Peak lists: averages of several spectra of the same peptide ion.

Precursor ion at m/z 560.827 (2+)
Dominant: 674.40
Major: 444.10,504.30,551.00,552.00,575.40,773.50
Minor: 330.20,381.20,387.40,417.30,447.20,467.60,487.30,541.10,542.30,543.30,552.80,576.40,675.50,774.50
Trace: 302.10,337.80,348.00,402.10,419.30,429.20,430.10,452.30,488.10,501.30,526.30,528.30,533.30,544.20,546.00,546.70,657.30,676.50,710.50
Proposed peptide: FSIVVASNKR
Est. probability: 99%
Mods: none | Chemical formula: C50H85N15O14 | Backbone bonds with an ion: 6 of 9 | From protein: Major urinary protein (P02761) | Location: 39-48 | Organism: Rattus norvegicus | Order not shown by the fragments: F1-S2, N8-R10
Identified fragments: 674.40 = y6, 575.40 = y5, 773.50 = y7, 552.00 = parent-H2O^2, 504.30 = y4, 444.10 = y8^2, 675.50 = y6 iso1, 387.40 = y7^2, 774.50 = y7 iso1, 576.40 = y5 iso1, 487.30 = y4-NH3 or y9^2, 330.20 = b3-H2O, 447.20 = b4, 417.30 = y3, 337.80 = y6^2, 419.30 = a4, 429.20 = b4-H2O, 657.30 = y6-NH3, 528.30 = b5-H2O

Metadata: Species: Rattus norvegicus. Ions fragmented via CID. Expect fragment mass errors of up to 0.5 m/z.